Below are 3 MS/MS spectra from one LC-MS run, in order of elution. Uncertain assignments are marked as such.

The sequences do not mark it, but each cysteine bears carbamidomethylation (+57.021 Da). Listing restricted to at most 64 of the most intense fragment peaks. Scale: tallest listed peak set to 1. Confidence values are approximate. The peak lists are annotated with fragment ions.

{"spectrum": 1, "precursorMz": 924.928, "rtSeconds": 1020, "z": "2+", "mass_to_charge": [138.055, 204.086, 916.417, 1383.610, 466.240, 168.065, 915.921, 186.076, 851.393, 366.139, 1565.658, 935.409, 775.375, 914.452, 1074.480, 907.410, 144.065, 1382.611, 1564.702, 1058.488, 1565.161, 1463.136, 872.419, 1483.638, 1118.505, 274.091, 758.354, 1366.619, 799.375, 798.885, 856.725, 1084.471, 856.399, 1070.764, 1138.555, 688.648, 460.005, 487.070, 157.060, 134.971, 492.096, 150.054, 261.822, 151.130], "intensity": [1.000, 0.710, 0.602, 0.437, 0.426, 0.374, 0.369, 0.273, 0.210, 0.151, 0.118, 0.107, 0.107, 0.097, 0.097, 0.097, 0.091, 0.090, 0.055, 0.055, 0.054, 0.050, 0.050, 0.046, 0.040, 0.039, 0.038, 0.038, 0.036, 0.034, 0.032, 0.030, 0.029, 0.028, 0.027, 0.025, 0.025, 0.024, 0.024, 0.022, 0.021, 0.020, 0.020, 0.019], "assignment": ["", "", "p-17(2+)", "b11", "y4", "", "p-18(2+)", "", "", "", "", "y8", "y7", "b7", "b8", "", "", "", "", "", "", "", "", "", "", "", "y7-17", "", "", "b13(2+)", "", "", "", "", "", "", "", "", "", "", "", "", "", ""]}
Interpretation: QLCRVQECPPDGRSF [highly likely, 90%]

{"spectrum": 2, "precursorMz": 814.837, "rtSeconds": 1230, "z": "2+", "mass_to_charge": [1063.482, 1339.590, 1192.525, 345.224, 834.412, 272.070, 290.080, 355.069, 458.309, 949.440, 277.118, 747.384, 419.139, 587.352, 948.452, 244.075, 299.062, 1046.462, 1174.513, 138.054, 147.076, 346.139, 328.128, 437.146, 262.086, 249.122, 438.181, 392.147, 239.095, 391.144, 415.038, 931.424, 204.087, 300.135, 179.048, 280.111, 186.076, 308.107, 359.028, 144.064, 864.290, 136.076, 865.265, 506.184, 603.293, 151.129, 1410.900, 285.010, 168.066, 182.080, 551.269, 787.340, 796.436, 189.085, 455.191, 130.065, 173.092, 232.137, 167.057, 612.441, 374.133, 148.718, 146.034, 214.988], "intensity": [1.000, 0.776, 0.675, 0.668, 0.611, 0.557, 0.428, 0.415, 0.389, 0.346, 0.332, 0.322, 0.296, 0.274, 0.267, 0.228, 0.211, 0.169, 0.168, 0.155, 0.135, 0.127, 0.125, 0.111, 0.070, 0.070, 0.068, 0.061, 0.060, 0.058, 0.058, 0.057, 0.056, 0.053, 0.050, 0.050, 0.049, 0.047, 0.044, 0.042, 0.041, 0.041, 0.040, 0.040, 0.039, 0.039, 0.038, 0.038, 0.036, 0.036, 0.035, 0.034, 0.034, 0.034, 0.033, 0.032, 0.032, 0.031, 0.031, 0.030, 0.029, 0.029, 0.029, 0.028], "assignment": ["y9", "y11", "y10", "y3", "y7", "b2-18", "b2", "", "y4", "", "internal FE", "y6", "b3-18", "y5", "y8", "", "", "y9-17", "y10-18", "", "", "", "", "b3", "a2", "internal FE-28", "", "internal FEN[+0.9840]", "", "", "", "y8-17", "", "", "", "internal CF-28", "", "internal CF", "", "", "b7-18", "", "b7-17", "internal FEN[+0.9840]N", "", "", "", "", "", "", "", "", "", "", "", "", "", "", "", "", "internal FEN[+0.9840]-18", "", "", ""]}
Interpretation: ECFEN[+0.9840]NSCEIRGL [more likely than not, 70%] / ECFENN[+0.9840]SCEIRGL [less likely, 30%]
The site of the modification is ambiguous.

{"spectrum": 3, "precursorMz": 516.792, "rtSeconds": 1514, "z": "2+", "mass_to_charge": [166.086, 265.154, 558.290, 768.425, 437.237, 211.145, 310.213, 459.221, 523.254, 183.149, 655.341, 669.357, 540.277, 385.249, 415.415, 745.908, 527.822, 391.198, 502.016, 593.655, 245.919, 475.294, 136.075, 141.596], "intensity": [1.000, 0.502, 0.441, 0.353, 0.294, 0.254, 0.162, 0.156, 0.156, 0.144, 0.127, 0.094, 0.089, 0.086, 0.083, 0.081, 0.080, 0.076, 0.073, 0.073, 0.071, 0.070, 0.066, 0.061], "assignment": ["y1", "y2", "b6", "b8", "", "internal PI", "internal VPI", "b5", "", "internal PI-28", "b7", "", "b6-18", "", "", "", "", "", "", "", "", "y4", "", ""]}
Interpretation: VGSSQVPIVF [almost certain, 99%]

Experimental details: Enzyme used for proteolysis: chymotrypsin. The instrument in this experiment was Q Exactive; ions were fragmented by HCD.